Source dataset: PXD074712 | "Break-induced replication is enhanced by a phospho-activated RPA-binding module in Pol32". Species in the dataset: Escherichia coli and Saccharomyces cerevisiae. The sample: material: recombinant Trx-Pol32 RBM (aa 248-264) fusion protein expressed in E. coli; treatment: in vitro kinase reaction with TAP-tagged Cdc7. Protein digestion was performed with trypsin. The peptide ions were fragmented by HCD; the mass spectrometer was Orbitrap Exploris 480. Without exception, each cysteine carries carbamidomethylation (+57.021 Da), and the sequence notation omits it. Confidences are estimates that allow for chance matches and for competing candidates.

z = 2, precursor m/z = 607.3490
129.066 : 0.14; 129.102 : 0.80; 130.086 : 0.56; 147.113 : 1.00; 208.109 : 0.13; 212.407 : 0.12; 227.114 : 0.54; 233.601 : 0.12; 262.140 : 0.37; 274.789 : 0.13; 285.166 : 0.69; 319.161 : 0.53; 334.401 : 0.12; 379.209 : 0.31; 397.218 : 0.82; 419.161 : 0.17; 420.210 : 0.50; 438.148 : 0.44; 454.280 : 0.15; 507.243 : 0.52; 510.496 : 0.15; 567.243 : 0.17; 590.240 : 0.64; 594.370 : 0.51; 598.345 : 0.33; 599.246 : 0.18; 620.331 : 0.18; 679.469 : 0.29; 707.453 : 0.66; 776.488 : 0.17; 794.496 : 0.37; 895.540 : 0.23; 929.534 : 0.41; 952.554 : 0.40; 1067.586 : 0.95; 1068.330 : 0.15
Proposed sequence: AGRPVLISTGDK - confident
Formula: C52H92N16O17
Calculated mass: 1212.6826 Da
Protein's organism: Escherichia coli
Measured neutral mass: 1212.683 Da
Marked peaks: y1 +K at 147.11, y2 +D at 262.14, y3 +G at 319.16, y4 +T at 420.21, y5 +S at 507.24, y6 +I at 620.33, y9 +PVL at 929.53, b2 +AG at 129.07, b3 +R at 285.17, b6 +PVL at 594.37, b7 +I at 707.45, b8 +S at 794.50, b9 +T at 895.54, b10 +G at 952.55, b11 +D at 1067.59, y1-H2O at 129.10, y1-NH3 at 130.09, b8-H2O at 776.49, precursor-H2O++ at 598.35